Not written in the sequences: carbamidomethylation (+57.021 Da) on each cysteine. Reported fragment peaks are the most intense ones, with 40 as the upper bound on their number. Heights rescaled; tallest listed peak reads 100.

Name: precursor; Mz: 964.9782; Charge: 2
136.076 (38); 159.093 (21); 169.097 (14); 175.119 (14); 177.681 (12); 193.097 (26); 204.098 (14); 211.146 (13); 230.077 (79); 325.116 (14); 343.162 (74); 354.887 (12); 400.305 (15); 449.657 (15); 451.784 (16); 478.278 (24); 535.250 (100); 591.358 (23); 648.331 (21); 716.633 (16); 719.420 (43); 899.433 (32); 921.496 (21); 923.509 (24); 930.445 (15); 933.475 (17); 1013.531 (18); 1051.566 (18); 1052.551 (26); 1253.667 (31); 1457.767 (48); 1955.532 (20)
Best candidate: NDIEGFGAILGGHLPAYAN (confidence 90%)
Formula: C87H129N23O27
Precursor mass error: -0.5 ppm
Cleavages seen: 8 of 18
Observed mass: 1927.942 Da
Fragment annotation: {"imm(Y)": 136.076, "int. PA": 169.097, "y2": 204.098, "int. LP": 211.146, "b2": 230.077, "b3": 343.162, "y5": 535.250, "y6": 648.331, "y9": 899.433, "y13": 1253.667, "y15": 1457.767}

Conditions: Derived from Pseudomonas aeruginosa BWHPSA046. Sample conditions: strain: PAO1; material: total cell lysate; extract: streptavidin enrichment of desthiobiotin-clicked proteins. The protease used was trypsin. Acquisition instrument: Q Exactive Plus. The software merged each recognised isotope cluster into one peak at charge 1.